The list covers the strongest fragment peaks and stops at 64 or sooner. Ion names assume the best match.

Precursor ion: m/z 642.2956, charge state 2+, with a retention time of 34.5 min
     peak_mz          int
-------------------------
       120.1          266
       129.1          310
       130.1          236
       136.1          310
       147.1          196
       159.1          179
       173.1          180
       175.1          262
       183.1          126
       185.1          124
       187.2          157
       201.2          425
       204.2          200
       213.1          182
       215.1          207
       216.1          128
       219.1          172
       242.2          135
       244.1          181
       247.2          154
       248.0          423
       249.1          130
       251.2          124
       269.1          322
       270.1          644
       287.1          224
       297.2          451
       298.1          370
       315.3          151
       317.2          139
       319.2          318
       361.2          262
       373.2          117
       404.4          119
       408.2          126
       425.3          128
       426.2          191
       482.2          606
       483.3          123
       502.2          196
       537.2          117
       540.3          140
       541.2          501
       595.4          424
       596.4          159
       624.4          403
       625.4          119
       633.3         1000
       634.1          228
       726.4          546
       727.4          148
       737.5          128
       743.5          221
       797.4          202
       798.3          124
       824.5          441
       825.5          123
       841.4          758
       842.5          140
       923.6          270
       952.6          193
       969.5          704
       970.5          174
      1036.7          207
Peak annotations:
y1 +R	175.1
y3 +SG	319.2
y4 +Y	482.2
y5 +I	595.4
y6 +M	726.4
y7 +D	841.4
y8 +Q	969.5
b2 +QW	315.3
b2-H2O	297.2
b3-H2O	425.3
b3-NH3	426.2
b4-H2O	540.3
b4-NH3	541.2
a2	287.1
precursor-H2O++	633.3
imm. Y	136.1
imm. W	159.1
y4 M+1	483.3
y5 M+1	596.4
y6 M+1	727.4
y7 M+1	842.5
y8 M+1	970.5
Proposed sequence: QWQDMIYSGR
Estimated probability: 0.99
Calculated monoisotopic mass: 1282.5765 Da
Error: +0.1 ppm
Share of listed intensity explained: 46%
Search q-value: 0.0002
Protein match: Acetolactate synthase large subunit (ilvI, P57321)

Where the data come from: Sample organism: Buchnera aphidicola str. APS (Acyrthosiphon pisum). Sample details: strain: APS (symbiont of Acyrthosiphon pisum); material: Buchnera cells isolated from pea aphids; host: Acyrthosiphon pisum line LSR1, 4th instar. Protein digestion was performed with trypsin. Source instrument: Orbitrap Fusion. Low-resolution MS/MS; allow 0.5 m/z on fragment masses.